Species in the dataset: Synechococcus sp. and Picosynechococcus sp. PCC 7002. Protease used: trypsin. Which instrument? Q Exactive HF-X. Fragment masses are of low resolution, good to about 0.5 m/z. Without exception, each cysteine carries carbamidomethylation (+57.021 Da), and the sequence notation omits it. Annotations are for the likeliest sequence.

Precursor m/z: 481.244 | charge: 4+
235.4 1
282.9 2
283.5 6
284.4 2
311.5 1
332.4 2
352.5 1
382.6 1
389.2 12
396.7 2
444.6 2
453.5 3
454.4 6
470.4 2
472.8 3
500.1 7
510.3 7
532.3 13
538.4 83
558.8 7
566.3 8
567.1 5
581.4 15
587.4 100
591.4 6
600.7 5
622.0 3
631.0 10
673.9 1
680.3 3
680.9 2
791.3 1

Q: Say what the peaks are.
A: {"y3": 389.2, "y13-H2O^3+ or y13-NH3^3+": 532.3, "y13^3+": 538.4, "y9^2+": 566.3, "y14-NH3^3+ or y14-H2O^3+": 581.4, "y14^3+": 587.4, "y10^2+": 631.0, "y11^2+": 680.3}

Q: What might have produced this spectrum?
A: YFDHVEIIELHHNQK
Confidence in the match: 99%
Alternatives: none in contention

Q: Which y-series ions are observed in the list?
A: y3, y9, y10, y11, y13 and y14.

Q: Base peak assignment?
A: Ion: y14^3+. m/z: 587.4. Corresponds to the last 14 residues (FDHVEIIELHHNQK), charge 3+.

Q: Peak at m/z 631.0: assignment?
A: The peak at m/z 631.0 comes from y10^2+, that is, the last 10 residues (EIIELHHNQK), charge 2+.